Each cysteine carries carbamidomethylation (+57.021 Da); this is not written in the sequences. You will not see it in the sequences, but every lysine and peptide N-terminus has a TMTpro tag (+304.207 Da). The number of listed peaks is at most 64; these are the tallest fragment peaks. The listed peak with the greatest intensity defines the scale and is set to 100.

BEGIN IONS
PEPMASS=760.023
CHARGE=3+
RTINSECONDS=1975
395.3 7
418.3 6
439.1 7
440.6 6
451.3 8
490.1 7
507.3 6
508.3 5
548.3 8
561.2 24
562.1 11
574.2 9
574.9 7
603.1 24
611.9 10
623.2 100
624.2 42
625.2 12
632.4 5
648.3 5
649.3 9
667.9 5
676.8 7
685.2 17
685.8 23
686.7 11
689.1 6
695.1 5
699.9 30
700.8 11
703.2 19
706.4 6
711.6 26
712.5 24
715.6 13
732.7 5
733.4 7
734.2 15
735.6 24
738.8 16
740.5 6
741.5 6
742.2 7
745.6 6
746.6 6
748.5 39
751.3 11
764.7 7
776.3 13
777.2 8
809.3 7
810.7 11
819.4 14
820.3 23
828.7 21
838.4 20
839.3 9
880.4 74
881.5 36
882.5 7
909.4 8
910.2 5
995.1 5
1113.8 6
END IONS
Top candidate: LSGSCAPSTGFASQPSS(+79.97)PR
Conf.: more likely than not, 80%
Other possibilities: LSGSCAPSTGFASQPS(+79.97)SPR - less likely, 20%
Localization is not certain.
From protein: DNA helicase B (Helb, Q6NVF4) | Residues: 930-948 | Measured neutral mass: 2277.047 Da
What each peak is, assuming the first: 418.3 (b1); 439.1 (y3); 548.3 (y10-18(2+)); 611.9 (b10(2+)); 623.2 (y5); 624.2 (y5 M+1); 649.3 (b4); 685.8 (b11(2+)); 699.9 (y13(2+)); 734.2 (y6-17); 735.6 (y14(2+)); 740.5 (y7-98); 751.3 (y6); 809.3 (b5); 819.4 (b14-18(2+)); 820.3 (y7-18); 828.7 (b14(2+)); 838.4 (y7); 839.3 (y7 M+1); 880.4 (b6); 881.5 (b6 M+1); 909.4 (y8)

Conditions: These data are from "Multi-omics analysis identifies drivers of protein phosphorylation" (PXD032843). The material is from Mus musculus. The sample: strain: Collaborative Cross strains (mixed in multiplex); material: kidney; treatment: fasted 6 hours; extract: Fe-NTA phosphopeptide enrichment; multiplexed samples: male and female mice of 58 Collaborative Cross strains plus pooled reference. The protease here was Lys-C. Fragmentation was carried out by CID. Expect fragment mass errors of up to 0.5 m/z.